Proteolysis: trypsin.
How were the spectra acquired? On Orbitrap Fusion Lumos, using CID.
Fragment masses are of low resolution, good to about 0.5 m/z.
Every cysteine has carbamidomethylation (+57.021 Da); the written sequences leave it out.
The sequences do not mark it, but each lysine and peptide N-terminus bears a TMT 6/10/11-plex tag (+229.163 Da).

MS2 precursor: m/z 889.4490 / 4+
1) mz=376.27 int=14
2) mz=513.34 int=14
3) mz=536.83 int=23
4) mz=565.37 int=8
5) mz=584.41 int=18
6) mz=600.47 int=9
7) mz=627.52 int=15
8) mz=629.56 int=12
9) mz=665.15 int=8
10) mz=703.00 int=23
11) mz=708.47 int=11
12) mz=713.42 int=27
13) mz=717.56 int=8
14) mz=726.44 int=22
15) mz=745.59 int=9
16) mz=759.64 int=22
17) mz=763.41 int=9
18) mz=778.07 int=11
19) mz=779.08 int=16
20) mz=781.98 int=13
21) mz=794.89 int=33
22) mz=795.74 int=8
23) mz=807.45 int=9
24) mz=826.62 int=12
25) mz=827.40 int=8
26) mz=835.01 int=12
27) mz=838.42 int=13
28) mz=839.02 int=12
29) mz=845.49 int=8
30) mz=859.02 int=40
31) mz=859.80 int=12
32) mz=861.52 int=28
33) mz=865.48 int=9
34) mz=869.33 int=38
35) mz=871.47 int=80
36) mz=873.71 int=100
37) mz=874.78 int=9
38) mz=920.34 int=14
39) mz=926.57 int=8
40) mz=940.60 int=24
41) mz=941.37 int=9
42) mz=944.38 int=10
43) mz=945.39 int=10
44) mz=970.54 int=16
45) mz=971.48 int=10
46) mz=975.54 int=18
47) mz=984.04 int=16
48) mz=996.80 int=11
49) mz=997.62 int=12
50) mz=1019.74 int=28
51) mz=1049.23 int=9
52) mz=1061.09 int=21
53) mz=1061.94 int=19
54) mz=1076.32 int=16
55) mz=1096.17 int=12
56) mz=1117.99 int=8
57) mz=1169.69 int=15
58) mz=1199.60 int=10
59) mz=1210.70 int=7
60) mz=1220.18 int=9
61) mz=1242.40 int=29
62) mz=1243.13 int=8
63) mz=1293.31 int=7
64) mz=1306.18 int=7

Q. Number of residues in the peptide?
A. Length: 28 residues.

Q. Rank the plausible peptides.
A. AYAANSHQGQM[Oxidation]LAQYIESFTQGSIEAHK
How sure: confident

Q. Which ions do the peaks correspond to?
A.
- y1, 376.27
- y2, 513.34
- b8^2+, 536.83
- b9^2+, 565.37
- y3, 584.41
- y9^2+, 600.47
- b10^2+, 629.56
- b11^2+, 703.00
- y4, 713.42
- y11^2+, 717.56
- b12^2+, 759.64
- y12^2+, 781.98
- b13^2+, 794.89
- b6, 807.45
- y5, 826.62
- b14^2+, 859.02
- y21^3+, 871.47
- y14^2+, 920.34
- b7-H2O, 926.57
- b15^2+, 940.60
- b7, 944.38
- y7, 970.54
- y7 iso1, 971.48
- y15^2+ or y24^3+, 984.04
- y16^2+, 1019.74
- y17^2+, 1076.32
- b18-H2O^2+, 1096.17
- b19-H2O^2+, 1169.69
- y9, 1199.60
- y20^2+, 1242.40
- b21^2+, 1293.31
- y21^2+, 1306.18

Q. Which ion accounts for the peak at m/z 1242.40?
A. The signal at m/z 1242.40 corresponds to y20^2+, namely the last 20 residues (GQMLAQYIESFTQGSIEAHK), charge 2+.